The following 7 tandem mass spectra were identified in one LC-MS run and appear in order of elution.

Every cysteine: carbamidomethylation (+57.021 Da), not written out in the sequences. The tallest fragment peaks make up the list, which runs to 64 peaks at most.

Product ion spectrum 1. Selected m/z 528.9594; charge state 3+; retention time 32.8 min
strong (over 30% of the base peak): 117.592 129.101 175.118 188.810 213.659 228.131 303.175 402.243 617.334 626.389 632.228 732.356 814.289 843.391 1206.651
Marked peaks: y1 175.12 | y2 303.18 | y3 402.24 | y5 617.33 | y6 732.36 | b6 626.39 | y7-NH3 843.39 | int. VQ 228.13
Proposed peptide: VKVEVAVQDSQVQR
Match confidence: fairly high

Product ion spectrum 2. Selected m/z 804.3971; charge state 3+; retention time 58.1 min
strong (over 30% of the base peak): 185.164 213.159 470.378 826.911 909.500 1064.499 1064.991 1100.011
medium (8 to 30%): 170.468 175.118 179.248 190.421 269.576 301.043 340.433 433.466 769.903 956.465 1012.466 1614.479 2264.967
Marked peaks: y1 175.12 | y7 909.50 | y12++ 769.90 | y13++ 826.91 | y15++ 956.47 | y17++ 1064.50 | y18++ 1100.01 | b2 213.16 | y16-NH3++ 1012.47 | a2 185.16
Proposed peptide: LVASECVNWQLSDLQAEHRR
Match confidence: fairly high

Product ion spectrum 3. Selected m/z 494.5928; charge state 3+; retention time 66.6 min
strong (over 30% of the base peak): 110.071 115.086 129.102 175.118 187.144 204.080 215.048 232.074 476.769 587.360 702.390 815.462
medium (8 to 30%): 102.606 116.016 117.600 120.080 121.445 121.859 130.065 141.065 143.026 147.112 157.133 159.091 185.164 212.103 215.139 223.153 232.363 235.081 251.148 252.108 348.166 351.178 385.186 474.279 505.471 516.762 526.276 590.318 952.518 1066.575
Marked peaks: y1 175.12 | y3 474.28 | y4 587.36 | y5 702.39 | y6 815.46 | y7 952.52 | y7++ 476.77 | y8 1066.58 | b2 232.07 | a2 204.08 | int. HL-CO 223.15 | int. HL 251.15 | int. NH 252.11 | immonium H 110.07 | immonium W 159.09
Proposed peptide: ACALNHLDIWIR
Match confidence: high

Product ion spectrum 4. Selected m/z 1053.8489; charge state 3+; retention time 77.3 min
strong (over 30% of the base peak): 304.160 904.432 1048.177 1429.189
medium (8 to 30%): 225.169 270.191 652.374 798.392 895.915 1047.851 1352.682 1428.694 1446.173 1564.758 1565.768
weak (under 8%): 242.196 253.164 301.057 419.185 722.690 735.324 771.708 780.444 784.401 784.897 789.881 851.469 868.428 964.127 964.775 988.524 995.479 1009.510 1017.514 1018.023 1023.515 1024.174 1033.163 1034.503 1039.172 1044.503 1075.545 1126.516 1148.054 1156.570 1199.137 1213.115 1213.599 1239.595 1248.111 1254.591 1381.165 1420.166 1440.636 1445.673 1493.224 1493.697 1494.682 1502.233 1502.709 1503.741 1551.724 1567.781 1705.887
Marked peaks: y2 304.16 | y3 419.19 | y6 735.32 | y8 995.48 | y9 1126.52 | y10 1239.60 | y11 1352.68 | y13 1564.76 | y21++ 1254.59 | y25++ 1445.67 | y25+++ 964.13 | y26++ 1502.23 | b2 270.19 | b6 652.37 | b8 851.47 | b9 988.52 | b14++ 798.39 | b16++ 904.43 | b18++ 1017.51 | b20++ 1156.57 | b21++ 1213.12 | b25++ 1428.69 | b26++ 1493.22 | y26-NH3++ 1493.70 | b2-NH3 253.16 | b14-NH3++ 789.88 | b16-NH3++ 895.92 | b20-NH3++ 1148.05 | b22-NH3++ 1248.11 | b25-NH3++ 1420.17 | a2 242.20 | precursor-H2O+++ 1047.85 | precursor-NH3+++ 1048.18 | b18++ isotope 1018.02 | b25++ isotope 1429.19 | y25++ isotope 1446.17 | y13 isotope 1565.77
Proposed peptide: RLPGVEQAHSCFGRPDIIMFISTQDER
Match confidence: high

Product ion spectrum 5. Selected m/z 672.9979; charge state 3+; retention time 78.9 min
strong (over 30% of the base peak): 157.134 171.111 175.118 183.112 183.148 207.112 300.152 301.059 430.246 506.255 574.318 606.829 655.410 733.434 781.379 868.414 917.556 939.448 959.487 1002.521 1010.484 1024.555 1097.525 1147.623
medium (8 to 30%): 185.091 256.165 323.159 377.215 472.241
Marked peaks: y1 175.12 | y3 377.22 | y4 506.26 | y6 781.38 | y7 868.41 | y8 939.45 | y9 1010.48 | y10 1097.53 | b3 256.17
Proposed peptide: AALTTDSFISAASFQETTR
Match confidence: high

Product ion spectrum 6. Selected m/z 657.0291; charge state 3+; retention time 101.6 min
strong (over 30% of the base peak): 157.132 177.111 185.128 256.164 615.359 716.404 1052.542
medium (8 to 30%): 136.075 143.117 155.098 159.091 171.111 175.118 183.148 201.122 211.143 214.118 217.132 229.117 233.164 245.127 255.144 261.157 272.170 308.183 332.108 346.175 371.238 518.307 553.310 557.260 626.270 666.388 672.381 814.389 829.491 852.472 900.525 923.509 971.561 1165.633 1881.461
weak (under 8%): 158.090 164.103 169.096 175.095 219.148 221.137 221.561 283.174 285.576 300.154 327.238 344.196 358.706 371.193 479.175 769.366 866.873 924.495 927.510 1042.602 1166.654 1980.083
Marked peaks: y1 175.12 | y2 272.17 | y3 371.24 | y4 518.31 | y5 615.36 | y5++ 308.18 | y6 716.40 | y6++ 358.71 | y7 829.49 | y8 900.53 | y9 971.56 | y10 1042.60 | b2 185.13 | b3 256.16 | b9 814.39 | y1-NH3 158.09 | y2-NH3 255.14 | a2 157.13 | int. AV-CO 143.12 | int. AV 171.11 | int. DL-CO 201.12 | int. AAA 214.12 | int. PF-CO 217.13 | int. DL 229.12 | int. PF 245.13 | int. DLA 300.15 | int. PFV 344.20 | int. TPF 346.18 | int. DLAA 371.19
Proposed peptide: ALAVGTADDLAAAITPFVPR
Match confidence: high

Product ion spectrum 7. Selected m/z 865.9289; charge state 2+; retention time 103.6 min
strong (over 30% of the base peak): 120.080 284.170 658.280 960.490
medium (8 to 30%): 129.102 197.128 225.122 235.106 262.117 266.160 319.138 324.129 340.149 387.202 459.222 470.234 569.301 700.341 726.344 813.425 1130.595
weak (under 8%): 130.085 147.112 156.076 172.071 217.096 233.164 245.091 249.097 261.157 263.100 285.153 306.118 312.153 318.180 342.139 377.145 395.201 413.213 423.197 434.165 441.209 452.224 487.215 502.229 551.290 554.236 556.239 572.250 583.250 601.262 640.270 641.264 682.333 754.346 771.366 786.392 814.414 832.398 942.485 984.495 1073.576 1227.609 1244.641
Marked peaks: y1 147.11 | y2 284.17 | y3 413.21 | y4 470.23 | y5 569.30 | y6 700.34 | y7 813.43 | y8 960.49 | y9 1073.58 | y10 1130.60 | y11 1244.64 | b2 225.12 | b3 340.15 | b4 487.22 | b5 601.26 | b6 658.28 | b7 771.37 | y1-H2O 129.10 | y1-NH3 130.09 | y2-H2O 266.16 | y3-H2O 395.20 | y4-H2O 452.22 | y5-H2O 551.29 | y6-H2O 682.33 | y8-H2O 942.49 | y11-NH3 1227.61 | b5-H2O 583.25 | b6-H2O 640.27 | a2 197.13 | a3 312.15 | a4 459.22 | int. NG 172.07 | int. LF-CO 233.16 | int. DF-CO 235.11 | int. LF 261.16 | int. FN 262.12 | int. DF 263.10 | int. NGL 285.15 | int. GEH-H2O 306.12 | int. GLF 318.18 | int. FNG 319.14 | int. GEH 324.13 | int. DFN 377.15 | int. VGEH 423.20 | int. DFNG 434.17 | immonium F 120.08
Proposed peptide: (-17.03)-QLDFNGLFLMVGEHK
Match confidence: high

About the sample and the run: Species of origin: Nitrospira moscoviensis. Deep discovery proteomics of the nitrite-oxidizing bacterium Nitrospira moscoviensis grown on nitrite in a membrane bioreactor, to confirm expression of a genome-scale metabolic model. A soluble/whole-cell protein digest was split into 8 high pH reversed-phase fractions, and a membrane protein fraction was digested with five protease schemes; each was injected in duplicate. The sample: run type: fraction series; strain: M-1; genome: NZ_CP011801.1; material: cells; medium: NOB mineral salts medium with nitrite; setting: membrane bioreactor, steady state; extract: soluble protein fraction, high pH reversed-phase fractionated; fraction: high pH fraction 7. The digestion used trypsin. Spectra from Q Exactive.